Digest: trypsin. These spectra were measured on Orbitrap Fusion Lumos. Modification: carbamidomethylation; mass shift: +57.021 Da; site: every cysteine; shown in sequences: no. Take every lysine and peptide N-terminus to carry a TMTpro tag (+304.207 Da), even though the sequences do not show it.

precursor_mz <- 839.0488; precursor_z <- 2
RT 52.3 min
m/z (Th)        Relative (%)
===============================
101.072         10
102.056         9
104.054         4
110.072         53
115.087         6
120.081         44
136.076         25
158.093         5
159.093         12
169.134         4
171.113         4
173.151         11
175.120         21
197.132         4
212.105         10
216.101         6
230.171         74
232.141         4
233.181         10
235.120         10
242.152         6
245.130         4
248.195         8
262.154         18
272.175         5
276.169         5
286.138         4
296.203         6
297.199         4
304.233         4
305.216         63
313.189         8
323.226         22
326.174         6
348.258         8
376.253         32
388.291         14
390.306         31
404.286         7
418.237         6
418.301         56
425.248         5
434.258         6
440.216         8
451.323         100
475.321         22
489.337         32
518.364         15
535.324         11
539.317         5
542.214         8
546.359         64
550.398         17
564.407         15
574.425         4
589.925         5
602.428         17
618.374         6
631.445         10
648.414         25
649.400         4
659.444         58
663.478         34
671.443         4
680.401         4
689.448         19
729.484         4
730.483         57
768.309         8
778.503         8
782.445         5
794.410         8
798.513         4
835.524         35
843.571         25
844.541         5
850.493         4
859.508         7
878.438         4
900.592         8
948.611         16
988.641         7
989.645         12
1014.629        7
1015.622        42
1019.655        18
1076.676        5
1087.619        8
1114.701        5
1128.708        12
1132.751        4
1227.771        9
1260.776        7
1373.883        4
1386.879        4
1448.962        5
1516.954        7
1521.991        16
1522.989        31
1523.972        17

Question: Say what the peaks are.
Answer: y1 +K = 451.32; y2 +I = 564.41; y3 +V = 663.48; y4 +D = 778.50; y6 +PL = 988.64; b1 +A = 376.25; b2 +L = 489.34; b3 +I = 602.43; b4 +S = 689.45; b7 +PLD = 1014.63; b4-H2O = 671.44; a1 = 348.26; a3 = 574.43; whole tag = 305.22

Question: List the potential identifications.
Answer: ALISPLDVIK, firm

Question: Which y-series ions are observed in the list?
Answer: y1, y2, y3, y4 and y6.

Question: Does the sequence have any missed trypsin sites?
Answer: There are none.